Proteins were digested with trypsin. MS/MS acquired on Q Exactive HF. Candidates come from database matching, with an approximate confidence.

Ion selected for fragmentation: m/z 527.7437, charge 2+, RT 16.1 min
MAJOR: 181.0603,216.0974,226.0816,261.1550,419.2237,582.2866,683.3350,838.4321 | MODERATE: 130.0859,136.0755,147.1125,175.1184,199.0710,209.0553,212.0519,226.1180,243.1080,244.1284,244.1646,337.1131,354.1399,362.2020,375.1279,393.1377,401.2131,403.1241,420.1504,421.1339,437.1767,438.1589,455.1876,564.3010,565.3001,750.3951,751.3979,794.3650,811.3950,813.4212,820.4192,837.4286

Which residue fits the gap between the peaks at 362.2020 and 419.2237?
With a residue mass of 57.0215, glycine (G) matches the gap of 57.0217.

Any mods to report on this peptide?
No, there is none to report.

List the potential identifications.
ENQTYGTNK
Confidence: almost certain
Could also be: -

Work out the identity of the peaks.
ion	m/z
y1+ +K	147.1125
y2+ +N	261.1550
y3+ +T	362.2020
y4+ +G	419.2237
y5+ +Y	582.2866
y6+ +T	683.3350
y7+ +Q	811.3950
y1-NH3+	130.0859
y2-NH3+	244.1284
y4-H2O+	401.2131
y7-NH3+	794.3650
b2-H2O+	226.0816
b3-H2O+	354.1399
b4-H2O+	455.1876
a2+	216.0974
int NQ	243.1080
imm. Y	136.0755